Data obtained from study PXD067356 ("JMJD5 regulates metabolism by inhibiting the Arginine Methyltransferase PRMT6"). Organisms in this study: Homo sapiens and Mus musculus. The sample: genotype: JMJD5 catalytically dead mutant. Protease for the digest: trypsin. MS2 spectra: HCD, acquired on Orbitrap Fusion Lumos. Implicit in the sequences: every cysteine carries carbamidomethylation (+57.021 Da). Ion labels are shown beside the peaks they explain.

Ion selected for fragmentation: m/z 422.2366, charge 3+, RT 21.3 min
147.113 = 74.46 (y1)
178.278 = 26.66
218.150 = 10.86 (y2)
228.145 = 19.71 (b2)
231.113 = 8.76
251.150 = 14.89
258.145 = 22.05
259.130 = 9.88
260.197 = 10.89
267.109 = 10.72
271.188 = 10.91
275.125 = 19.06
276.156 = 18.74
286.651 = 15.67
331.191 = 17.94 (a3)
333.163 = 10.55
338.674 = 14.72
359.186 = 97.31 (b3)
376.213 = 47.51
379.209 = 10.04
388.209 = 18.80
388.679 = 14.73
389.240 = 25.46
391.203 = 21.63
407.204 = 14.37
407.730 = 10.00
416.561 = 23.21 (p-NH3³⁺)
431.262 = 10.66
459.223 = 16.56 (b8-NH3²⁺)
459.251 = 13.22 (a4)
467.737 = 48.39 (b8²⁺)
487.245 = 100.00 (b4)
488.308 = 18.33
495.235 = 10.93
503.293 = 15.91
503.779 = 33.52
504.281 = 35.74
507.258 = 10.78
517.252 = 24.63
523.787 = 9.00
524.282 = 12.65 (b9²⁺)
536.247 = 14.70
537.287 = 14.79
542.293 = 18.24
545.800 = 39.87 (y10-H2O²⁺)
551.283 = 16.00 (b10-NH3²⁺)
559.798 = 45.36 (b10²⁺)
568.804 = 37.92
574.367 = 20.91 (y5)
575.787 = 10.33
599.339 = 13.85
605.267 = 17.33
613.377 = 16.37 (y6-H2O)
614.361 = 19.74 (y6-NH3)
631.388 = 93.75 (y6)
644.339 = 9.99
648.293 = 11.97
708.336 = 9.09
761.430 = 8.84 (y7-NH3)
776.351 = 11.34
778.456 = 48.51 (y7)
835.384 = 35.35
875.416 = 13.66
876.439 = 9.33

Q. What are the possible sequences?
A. RAMQFGSRIAK [high]
Likely also present: IHHEMQVLEK, 3+, precursor 421.89. Ions: b2 = 251.150, y2 = 276.156, b3 = 388.209, y3 = 389.240, y4 = 488.308, b4 = 517.252, b5 = 648.293, b6 = 776.351, b7 = 875.416